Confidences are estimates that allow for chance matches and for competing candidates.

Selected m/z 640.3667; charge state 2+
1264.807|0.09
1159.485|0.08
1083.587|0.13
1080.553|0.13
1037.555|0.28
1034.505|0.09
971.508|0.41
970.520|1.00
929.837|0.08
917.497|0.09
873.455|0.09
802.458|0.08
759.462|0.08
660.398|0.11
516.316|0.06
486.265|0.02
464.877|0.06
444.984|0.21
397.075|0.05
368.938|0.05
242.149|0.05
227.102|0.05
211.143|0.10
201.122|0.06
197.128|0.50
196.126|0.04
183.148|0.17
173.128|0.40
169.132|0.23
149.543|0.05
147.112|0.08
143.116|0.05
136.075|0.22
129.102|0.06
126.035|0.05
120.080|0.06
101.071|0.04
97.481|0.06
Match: VPLPEVEANLAK, highly likely
Chemical formula: C58H98N14O18
Theoretical neutral mass: 1278.7184 Da
Precursor mass error: +0.4 ppm
Matched intensity: 40%
Bonds covered: 5 of 11
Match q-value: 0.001
Protein match: Rhodanese domain-containing protein (GSPATT00012502001, A0D1R1)
Protein positions: 409-420
Organism: Paramecium tetraurelia
Observed mass: 1278.719 Da
Fragment annotation:
y1-H2O	129.102
y1	147.112
a2	169.132
b2	197.128
y2-NH3	201.122
y5	516.316
y8	873.455
y9	970.520
y10	1083.587

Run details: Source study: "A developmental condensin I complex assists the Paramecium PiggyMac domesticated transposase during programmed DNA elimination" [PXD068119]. Organism of origin: Paramecium tetraurelia. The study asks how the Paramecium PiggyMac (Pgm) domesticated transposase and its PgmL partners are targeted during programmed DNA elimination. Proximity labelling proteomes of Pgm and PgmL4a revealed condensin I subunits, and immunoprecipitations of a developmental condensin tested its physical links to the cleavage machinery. Digest: trypsin. Mass spectrometer used: timsTOF Pro 2.